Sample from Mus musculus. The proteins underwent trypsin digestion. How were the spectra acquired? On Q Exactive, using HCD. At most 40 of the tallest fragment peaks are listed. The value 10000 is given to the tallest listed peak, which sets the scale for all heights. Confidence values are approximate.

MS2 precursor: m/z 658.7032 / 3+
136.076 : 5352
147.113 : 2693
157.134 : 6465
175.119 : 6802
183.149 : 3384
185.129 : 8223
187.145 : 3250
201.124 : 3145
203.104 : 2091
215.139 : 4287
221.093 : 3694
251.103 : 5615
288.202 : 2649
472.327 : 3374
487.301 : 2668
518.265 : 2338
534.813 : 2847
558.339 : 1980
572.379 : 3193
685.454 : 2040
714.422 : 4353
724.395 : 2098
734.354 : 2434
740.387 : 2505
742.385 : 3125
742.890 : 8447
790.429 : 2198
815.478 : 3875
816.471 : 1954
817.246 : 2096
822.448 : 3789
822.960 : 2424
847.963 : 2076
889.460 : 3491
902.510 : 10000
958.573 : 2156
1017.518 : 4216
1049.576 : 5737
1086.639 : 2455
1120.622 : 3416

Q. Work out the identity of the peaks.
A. a2 at 157.134, y1 at 175.119, b2 at 185.129, y2 at 288.202, y4 at 472.327, y6 at 714.422, y7 at 815.478, y8 at 902.510, y9 at 1049.576, y10 at 1120.622

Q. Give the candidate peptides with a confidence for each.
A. ALVTLGNNAAFSTNQAIIR [confident, 99%]

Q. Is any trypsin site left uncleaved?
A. No, none.

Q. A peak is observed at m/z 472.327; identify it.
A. The ion y4 gives the peak at m/z 472.327; it corresponds to the last 4 residues (AIIR), charge 1+.

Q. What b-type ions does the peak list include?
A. b2.

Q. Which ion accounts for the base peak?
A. The m/z 902.510 peak is y8, meaning the last 8 residues (STNQAIIR), charge 1+.